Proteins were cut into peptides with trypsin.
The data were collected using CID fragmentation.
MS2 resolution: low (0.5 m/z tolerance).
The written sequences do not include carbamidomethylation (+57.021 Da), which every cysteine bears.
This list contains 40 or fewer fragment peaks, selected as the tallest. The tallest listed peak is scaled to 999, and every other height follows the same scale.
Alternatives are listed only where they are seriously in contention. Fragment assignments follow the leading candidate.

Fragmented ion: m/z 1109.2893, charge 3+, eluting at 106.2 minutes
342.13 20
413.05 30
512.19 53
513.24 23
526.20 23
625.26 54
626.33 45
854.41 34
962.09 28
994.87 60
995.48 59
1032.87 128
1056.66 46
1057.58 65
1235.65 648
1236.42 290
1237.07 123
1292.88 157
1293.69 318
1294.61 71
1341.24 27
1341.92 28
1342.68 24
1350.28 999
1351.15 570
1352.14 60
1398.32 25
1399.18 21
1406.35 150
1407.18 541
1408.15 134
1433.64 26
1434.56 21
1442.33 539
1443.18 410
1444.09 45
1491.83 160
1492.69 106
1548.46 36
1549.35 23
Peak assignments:
1293.69	b22++
1350.28	b23++
1407.18	b24++
1237.07	y21-H2O++
1406.35	y24-H2O++
1341.24	b23-H2O++
Sequences that fit:
* ILVLGQIPN[+0.9840]TNIYRNVNDYREVILIPGVK selected as M+1 (uncertain, 50%)
* ILVLGQ[+0.9840]IPNTNIYRNVNDYREVILIPGVK selected as M+1 (outside chance, 10%)
* ILVLGQ[+0.9840]IPNTNIYRN[+0.9840]VNDYREVILIPGVK (outside chance, 5%)
* ILVLGQ[+0.9840]IPNTNIYRNVN[+0.9840]DYREVILIPGVK (outside chance, 5%)
Measured neutral mass: 3324.846 Da (M+1 peak)